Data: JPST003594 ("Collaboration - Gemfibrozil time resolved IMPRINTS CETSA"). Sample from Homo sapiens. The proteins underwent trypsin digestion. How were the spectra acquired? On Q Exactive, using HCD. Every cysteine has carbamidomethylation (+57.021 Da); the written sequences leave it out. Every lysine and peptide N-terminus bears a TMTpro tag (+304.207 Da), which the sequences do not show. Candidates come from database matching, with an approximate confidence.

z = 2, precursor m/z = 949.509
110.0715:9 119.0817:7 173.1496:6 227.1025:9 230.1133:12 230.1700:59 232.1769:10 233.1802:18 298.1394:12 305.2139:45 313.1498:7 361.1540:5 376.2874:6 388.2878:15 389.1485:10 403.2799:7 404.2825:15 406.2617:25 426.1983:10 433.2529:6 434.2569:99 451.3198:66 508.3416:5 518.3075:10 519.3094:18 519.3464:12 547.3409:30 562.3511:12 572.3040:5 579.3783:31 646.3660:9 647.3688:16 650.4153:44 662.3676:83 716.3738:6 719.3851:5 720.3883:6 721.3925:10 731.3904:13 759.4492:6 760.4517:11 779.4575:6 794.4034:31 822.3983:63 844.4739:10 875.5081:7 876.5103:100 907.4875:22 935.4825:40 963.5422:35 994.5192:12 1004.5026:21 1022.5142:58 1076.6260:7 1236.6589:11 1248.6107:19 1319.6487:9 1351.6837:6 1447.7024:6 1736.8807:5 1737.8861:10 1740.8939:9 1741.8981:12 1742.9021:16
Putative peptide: EIDCLSPEAQK
Confidence: very strong, 99%
Modifications: only the fixed ones
Monoisotopic mass: 1897.0112 Da
Share of listed intensity explained: 72%
Bonds covered: 10 of 10
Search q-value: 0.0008
Protein match: Leucine-rich repeat flightless-interacting protein 1 (LRRFIP1, Q32MZ4)
Taxon: Homo sapiens
Order not fixed by the main ion series: none
Peaks accounted for: int. PE (227.10), int. PEA (298.14), cleaved tag (305.21), int. CLS (361.15), int. IDC (389.15), a(1) (406.26), int. PEAQ (426.20), b(1) (434.26), y(1) (451.32), a(2) (519.35), b(2) (547.34), y(2)-NH3 (562.35), y(2) (579.38), y(3) (650.42), b(3) (662.37), y(4) (779.46), a(4) (794.40), b(4) (822.40), y(5) (876.51), a(5) (907.49), b(5) (935.48), y(6) (963.54), a(6) (994.52), b(6)-H2O (1004.50), b(6) (1022.51), y(7) (1076.63), y(8) (1236.66), b(8) (1248.61), b(9) (1319.65), y(9) (1351.68), b(10) (1447.70)